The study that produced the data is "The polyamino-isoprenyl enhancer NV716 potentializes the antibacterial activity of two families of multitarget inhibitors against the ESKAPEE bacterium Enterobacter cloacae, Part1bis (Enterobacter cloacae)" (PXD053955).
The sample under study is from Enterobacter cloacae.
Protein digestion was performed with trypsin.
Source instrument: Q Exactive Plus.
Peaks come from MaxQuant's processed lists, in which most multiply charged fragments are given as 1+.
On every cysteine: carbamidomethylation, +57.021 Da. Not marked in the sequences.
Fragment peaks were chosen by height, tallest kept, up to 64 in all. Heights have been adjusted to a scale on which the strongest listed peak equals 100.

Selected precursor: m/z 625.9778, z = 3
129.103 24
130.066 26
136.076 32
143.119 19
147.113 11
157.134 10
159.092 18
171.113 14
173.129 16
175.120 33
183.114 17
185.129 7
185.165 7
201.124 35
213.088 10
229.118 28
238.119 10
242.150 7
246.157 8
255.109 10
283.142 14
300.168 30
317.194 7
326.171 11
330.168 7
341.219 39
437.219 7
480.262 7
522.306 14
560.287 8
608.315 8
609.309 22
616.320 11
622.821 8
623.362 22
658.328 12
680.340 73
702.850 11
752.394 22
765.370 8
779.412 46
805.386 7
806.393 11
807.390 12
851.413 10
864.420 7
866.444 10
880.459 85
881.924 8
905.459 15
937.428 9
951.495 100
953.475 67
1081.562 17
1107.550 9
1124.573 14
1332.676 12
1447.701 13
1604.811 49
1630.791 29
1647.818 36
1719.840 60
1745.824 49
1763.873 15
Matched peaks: 175.120 -> y1 | 246.157 -> y2 | 522.306 -> y4 | 623.362 -> y5 | 752.394 -> y6 | 866.444 -> y7 | 953.475 -> y8 | 1332.676 -> y11 | 1447.701 -> y12 | 1647.818 -> y14 | 881.924 -> y15++ | 229.118 -> b2 | 330.168 -> b3 | 1630.791 -> b14 | 851.413 -> b15++ | 658.328 -> y11-NH3++ | 765.370 -> y13-NH3++ | 1745.824 -> y15-NH3 | 905.459 -> b8-H2O | 807.390 -> b14-NH3++ | 201.124 -> a2 | 136.076 -> Imm-Y
Best candidate: IDTVDAHK(carb)SNETYLAR
Est. probability: 0.80
Measured neutral mass: 1874.912 Da